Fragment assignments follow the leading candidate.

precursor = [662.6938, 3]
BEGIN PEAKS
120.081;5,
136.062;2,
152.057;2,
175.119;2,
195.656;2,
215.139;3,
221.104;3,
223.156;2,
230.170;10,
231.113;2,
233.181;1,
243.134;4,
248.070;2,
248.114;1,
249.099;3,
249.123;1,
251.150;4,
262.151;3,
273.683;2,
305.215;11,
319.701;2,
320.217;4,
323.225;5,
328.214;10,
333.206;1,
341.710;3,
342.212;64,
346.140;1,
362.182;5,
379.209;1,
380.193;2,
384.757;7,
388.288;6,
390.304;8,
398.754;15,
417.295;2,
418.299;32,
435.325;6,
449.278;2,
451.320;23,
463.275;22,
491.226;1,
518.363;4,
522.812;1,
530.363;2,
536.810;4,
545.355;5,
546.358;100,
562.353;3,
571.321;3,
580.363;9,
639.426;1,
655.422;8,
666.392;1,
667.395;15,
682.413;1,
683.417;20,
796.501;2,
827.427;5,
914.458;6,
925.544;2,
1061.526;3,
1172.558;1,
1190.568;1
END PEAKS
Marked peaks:
y1: 451.320
y2: 580.363
y3: 667.395
y4: 827.427
y5: 914.458
y6: 1061.526
y7: 1190.568
b1: 418.299
b2: 546.358
b3: 683.417
b3^2: 342.212
b4: 796.501
b4^2: 398.754
b5: 925.544
b5^2: 463.275
b6^2: 536.810
y2-H2O: 562.353
y7-H2O: 1172.558
b3-NH3: 666.392
b3-H2O^2: 333.206
b7-H2O^2: 571.321
a1: 390.304
a2: 518.363
a3: 655.422
LE-CO internal: 215.139
HL-CO internal: 223.156
LE internal: 243.134
SC[+57.0215] internal: 248.070
HL internal: 251.150
HLE-H2O internal: 362.182
QHL internal: 379.209
HLE internal: 380.193
immonium F: 120.081
intact tag: 305.215
Sequences that fit:
* [+304.2071]-IQHLEFSC[+57.0215]SEK[+304.2071] (confident, 99%)
Mods: a TMTpro tag on the N-terminus, carbamidomethylation on C8 and a TMTpro tag on K11 | Precursor mass error: +2.9 ppm | Explained intensity: 81% | Cleavages seen: 10 of 10 | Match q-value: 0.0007 | From protein: Voltage-gated hydrogen channel 1 (Hvcn1, Q3U2S8) | Protein positions: 238-248 | Taxon: Mus musculus | Observed mass: 1985.060 Da | Residues the ladder does not order: none

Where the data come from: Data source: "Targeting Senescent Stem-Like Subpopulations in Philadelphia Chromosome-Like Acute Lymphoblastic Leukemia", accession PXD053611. The sample was taken from Mus musculus. The study looks for mechanisms of therapeutic escape in CRLF2-rearranged Ph-like acute lymphoblastic leukemia patient-derived xenografts treated in vivo with the JAK inhibitor ruxolitinib. Leukemia cells harvested at five treatment timepoints from two xenograft models were combined in one TMT16 phosphoproteomics pool. The pool was fractionated, and each run is one fraction. The sample: run type: fraction series; material: leukemia cells from xenograft; health: CRLF2-rearranged Ph-like B-cell acute lymphoblastic leukemia; treatment: ruxolitinib in vivo; extract: TiO2 phosphopeptide enrichment; mixed channels: ruxolitinib 0, 3, 7, 28, 56 days in two xenograft models; fraction: 5. Proteins were subjected to digestion with trypsin. MS instrument: Q Exactive HF | fragmentation: HCD.